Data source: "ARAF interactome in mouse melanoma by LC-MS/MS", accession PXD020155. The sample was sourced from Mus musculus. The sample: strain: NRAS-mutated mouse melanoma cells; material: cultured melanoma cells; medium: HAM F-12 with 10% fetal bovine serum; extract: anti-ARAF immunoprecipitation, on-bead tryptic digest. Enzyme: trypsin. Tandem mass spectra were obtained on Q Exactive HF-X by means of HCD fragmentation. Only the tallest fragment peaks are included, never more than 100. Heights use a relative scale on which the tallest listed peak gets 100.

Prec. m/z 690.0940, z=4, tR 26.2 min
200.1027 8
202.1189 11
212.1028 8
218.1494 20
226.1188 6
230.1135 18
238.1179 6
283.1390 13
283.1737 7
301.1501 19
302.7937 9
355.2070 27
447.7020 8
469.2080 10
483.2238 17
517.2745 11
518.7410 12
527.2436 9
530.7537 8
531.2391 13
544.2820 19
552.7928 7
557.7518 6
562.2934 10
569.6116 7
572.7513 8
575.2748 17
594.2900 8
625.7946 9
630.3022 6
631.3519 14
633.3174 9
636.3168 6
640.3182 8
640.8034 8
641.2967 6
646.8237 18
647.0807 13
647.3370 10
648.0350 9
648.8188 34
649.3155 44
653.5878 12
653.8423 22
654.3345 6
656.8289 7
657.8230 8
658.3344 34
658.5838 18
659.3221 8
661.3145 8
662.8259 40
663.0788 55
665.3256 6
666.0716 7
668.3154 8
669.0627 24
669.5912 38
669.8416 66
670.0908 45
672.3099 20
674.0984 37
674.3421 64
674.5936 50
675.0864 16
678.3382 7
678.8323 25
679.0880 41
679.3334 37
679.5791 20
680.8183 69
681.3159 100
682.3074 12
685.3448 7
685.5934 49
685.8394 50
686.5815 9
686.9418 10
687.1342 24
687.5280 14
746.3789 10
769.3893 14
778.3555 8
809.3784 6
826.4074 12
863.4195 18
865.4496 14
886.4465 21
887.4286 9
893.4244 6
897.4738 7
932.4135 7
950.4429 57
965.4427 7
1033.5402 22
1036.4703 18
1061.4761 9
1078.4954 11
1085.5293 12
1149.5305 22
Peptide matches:
1. FQM(+15.99)FQLIDIARQTAQGM(+15.99)DYLHAK	90%
Precursor error: +2.0 ppm
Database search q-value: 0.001
Observed mass: 2756.347 Da
Stretches of unproven order: F1-Q12, Y19-L20, A22-K23
Peaks accounted for: y12-17^2+ 681.3159, y12-18^2+ 680.8183, y8 950.4429, prec-17^4+ 685.8394, prec-18^4+ 685.5934, y3 355.2070, y10 1149.5305, y2 218.1494, internal QTA 301.1501, y10^2+ 575.2748, y5 631.3519, y9-17^2+ 531.2391, internal QTA-18 283.1390, y10-64 1085.5293, y9 1078.4954, y6 746.3789, y11^2+ 625.7946, y9-17 1061.4761, y9-18^2+ 530.7537, y8-18 932.4135, y7 893.4244